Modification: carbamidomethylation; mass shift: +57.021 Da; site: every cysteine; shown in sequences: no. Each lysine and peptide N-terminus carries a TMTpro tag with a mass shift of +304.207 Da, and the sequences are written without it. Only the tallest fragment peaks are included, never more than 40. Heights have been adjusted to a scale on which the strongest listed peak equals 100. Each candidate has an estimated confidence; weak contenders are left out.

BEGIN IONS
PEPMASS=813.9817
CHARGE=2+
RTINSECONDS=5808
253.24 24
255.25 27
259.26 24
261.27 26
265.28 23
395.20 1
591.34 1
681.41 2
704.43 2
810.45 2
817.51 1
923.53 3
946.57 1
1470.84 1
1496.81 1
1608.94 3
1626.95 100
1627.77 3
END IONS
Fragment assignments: 591.34 -> b(3)+; 681.41 -> y(3)+; 704.43 -> b(4)+; 810.45 -> y(4)+; 817.51 -> b(5)+; 923.53 -> y(5)+; 946.57 -> b(6)+; 1626.95 -> parent+
Candidate: ANTLLEETK
Estimated probability: 0.90
PTMs: only the fixed ones | Precursor error: +0.2 ppm | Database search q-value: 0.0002 | Precursor neutral mass: 1625.949 Da

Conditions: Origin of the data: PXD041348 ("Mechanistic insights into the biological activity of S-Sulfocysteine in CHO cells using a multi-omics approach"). Origin (species): Cricetulus griseus. Experimental condition: run type: fraction series; strain: CHO-K1 GS; material: cells; extract: tryptic peptides, high pH reversed-phase fraction; fraction: fraction 2. Digestion enzyme: trypsin. Data acquired on timsTOF Pro.